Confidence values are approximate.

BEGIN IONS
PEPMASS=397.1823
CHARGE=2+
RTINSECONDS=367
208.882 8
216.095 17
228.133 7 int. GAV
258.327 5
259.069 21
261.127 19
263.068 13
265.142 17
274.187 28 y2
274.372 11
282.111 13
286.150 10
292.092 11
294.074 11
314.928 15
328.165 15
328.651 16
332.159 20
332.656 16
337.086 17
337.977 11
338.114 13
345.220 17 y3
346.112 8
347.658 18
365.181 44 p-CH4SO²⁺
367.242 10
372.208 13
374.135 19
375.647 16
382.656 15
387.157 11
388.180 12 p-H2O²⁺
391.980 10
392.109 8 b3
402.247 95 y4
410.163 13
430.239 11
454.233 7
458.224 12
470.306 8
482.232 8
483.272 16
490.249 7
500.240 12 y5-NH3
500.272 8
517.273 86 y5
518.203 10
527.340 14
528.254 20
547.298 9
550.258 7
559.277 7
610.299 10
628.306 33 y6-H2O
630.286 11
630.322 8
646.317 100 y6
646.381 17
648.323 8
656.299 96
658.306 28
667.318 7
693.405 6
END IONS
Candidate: M(ox)EDGAVR (90%)
Mods: oxidation on M1; Monoisotopic mass: 792.3436 Da; Error: +8.1 ppm; Intensity explained: 37%; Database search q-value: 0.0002; Protein: Large ribosomal subunit protein uL6 (rplF, Q57CS3); Residues: 45-51; Protein's organism: Brucella abortus; Measured neutral mass: 792.350 Da; Residues the ladder does not order: V6-R7

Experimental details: Sample origin: Brucella abortus. The peptides result from digestion with trypsin. MS/MS acquired on timsTOF Pro.